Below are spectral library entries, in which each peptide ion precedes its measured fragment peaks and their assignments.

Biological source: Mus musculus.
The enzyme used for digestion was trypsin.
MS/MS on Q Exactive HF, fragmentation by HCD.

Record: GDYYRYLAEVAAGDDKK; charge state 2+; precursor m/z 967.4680
107.491 22
107.500 7
107.547 19
107.556 5
129.102 77 y1-H2O
130.086 11 y1-NH3
136.075 9 imm Y
147.113 26 y1
184.406 5
226.118 12
244.129 20 internal-DK
257.196 10 y2-H2O
275.208 90 y2
301.317 19
323.135 5
359.119 9 internal-AGDD
380.155 9
390.234 38 y3
398.168 6
416.178 4 internal-GDDK
430.155 6
487.218 7
505.261 5 y4
558.256 11
562.285 28 y5
566.259 4 b9 2+
633.320 27 y6
655.285 10 b5
686.346 4 y7-H2O
704.358 33 y7
803.426 17 y8
817.408 5
818.347 5 b6
872.434 9 y15-H2O 2+
872.940 12 y15-NH3 2+
881.443 100 y15 2+
881.637 5
894.413 7 b16 2+
902.926 6
903.421 42
927.968 5
931.437 14 b7
932.461 13 y9
949.462 5
958.463 64 parent-H2O 2+
1002.475 14 b8
1003.495 16 y10
1116.577 5 y11
1129.560 4
1131.509 42 b9
1202.571 8
1230.575 35 b10
1273.620 9 a11
1279.650 9 y12
1301.618 34 b11
1344.651 7 a12
1372.650 43 b12
1429.677 10 b13
1487.682 10
1488.664 5
1544.705 44 b14
1659.729 74 b15
1787.827 11 b16
1788.808 5
Confidence in the match: firm, 99%

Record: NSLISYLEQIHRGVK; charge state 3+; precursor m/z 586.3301
120.081 21
129.066 7
129.102 14 y1-H2O
130.086 9 y1-NH3
136.075 15 imm Y
145.097 7
147.113 17 y1
157.061 17
173.093 8
173.129 13 internal-SL-CO
174.087 40 a2
184.072 7 b2-H2O
185.165 50
199.181 14
201.123 14 internal-SL
202.082 42 b2
213.160 13
223.108 13 internal-SY-CO
251.103 18 internal-SY
269.160 8
297.155 26 b3-H2O
298.140 11 b3-NH3
301.325 28
315.166 35 b3
346.176 10 internal-ISY-H2O
347.231 7
364.186 11 internal-ISY
459.304 13 y4
483.777 9 y8 2+
540.323 16 y9 2+
542.784 7
578.320 9
596.363 25 y5
599.323 6
601.321 7
613.321 7
613.814 6
621.849 22 y10 2+
634.860 6
648.858 7
656.366 8 y11-H2O 2+
656.859 13 y11-NH3 2+
665.366 100 y11 2+
686.846 9
687.345 13
691.908 10
703.701 6
709.450 16 y6
712.395 6
712.905 7 y12-H2O 2+
713.399 13 y12-NH3 2+
721.908 79 y12 2+
769.446 7 y13-H2O 2+
773.392 7
778.452 27 y13 2+
821.967 6 y14 2+
826.949 9
827.454 11
837.508 16 y7
838.499 8
966.552 26 y8
996.534 6
1079.619 15 y9
1329.728 8 y11
Confidence in the match: firm, 99%

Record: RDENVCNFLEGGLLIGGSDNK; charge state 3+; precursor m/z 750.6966
110.071 20
120.081 80 imm F
129.102 30 y1-H2O
130.087 15 y1-NH3
136.076 23
147.113 33 y1
159.091 24
183.149 52
199.180 18
211.144 54
229.119 16
261.156 26 y2
301.335 26
324.228 26
400.212 24
438.124 15
448.736 34
449.238 50
489.708 40 b8 2+
505.781 16
520.234 27 y5
526.250 15
542.186 23
552.340 16
562.322 16
577.257 100 y6
586.404 16
613.281 36
614.288 50 b5
621.862 17
684.389 19
690.339 65 y7
700.336 21
715.446 30
717.299 16 b6
741.898 29
753.844 19
754.350 23
799.413 54
800.415 65
803.425 45 y8
827.400 17
828.536 45
831.339 63 b7
854.384 20
897.428 25
898.433 30
941.608 15
950.412 20 a8
974.575 19
978.408 74 b8
1009.549 22
1010.556 36
1012.448 53
1013.457 59
1030.555 40 y11
1056.650 20
1091.493 25 b9
1123.634 18
1125.543 28
1126.543 38
1159.587 27 y12
1239.636 26
1334.572 33 b12
Confidence in the match: firm, 99%

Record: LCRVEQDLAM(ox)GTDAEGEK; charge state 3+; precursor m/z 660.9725
101.071 5 imm Q
110.071 6
129.102 17 y1-H2O
130.086 9 y1-NH3
136.075 7
138.055 11
147.113 23 y1
173.129 5
201.124 7
202.054 6
205.064 5 internal-M(ox)G
216.680 8
216.703 16
216.726 8
234.145 9
291.166 9
301.330 10
331.197 24
332.200 26
333.173 11 y3
373.203 6 b3
405.209 7
422.703 27 b7 2+
430.219 6
445.189 10 y4-NH3
446.244 10
447.245 14
462.219 8 y4
465.249 12
468.193 7 y9-H2O 2+
477.196 7 y9 2+
479.247 9 b8 2+
480.718 8
503.219 12
533.256 19 y5
601.315 13 b5
633.636 6
633.972 8
639.637 12 parent-CH4SO 3+
648.284 15 y6
651.837 11
652.328 28
689.303 6
729.368 10 b6
731.319 11 y7-H2O
749.333 10 y7
750.345 5
788.344 9 y8-H2O
802.382 6
803.389 11
806.351 61 y8
808.369 6
844.397 100 b7
889.385 17 y9-CH4SO
915.446 9
916.467 13
917.457 5
935.375 6 y9-H2O
953.386 28 y9
957.482 26 b8
960.435 14
1000.521 8 a9
1024.426 17 y10
1028.517 30 b9
Confidence in the match: firm, 99%